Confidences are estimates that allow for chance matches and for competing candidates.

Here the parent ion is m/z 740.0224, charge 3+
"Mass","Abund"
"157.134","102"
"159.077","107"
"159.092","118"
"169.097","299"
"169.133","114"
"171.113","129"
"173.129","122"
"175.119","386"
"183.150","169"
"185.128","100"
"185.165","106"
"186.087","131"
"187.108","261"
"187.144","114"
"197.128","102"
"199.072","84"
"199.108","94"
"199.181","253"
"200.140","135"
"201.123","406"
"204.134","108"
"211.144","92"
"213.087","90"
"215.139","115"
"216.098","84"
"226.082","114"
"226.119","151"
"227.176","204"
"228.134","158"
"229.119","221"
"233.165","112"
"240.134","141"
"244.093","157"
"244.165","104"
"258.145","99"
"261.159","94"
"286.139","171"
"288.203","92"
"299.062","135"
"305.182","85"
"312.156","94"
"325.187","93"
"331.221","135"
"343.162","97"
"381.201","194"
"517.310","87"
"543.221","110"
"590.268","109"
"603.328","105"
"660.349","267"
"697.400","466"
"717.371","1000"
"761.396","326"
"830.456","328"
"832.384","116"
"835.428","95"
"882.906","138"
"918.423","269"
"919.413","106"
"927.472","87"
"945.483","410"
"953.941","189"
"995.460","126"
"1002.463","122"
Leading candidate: EGC(cam)TLADAVENIDIGGPTMVR
P(correct): 0.90
Modified residues: carbamidomethylation on C3
Theoretical neutral mass: 2217.0406 Da
Error: +2.2 ppm
Backbone bonds with an ion: 6 of 20
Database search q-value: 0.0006
From protein: Bifunctional purine biosynthesis protein PurH (purH, B6ENA8)
Protein positions: 115-135
Observed mass: 2217.045 Da
Assigned peaks: 175.119: y1+ +R | 603.328: y5+ | 660.349: y6+ +G | 717.371: y7+ +G | 830.456: y8+ +I | 945.483: y9+ +D | 927.472: y9-H2O+ | 543.221: b5-H2O+ | 159.077: a2+ | 228.134: int. IGG | 286.139: int. DAV | 325.187: int. IGGP | 343.162: int. VEN

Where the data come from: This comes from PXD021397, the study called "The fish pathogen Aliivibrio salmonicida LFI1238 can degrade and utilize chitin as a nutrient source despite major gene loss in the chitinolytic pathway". Organism of origin: Aliivibrio salmonicida LFI1238. The sample: strain: LFI1238; medium: minimal medium with 1% beta-chitin as sole carbon source; time: mid-exponential phase. enzyme=trypsin. Acquired on Q Exactive with HCD.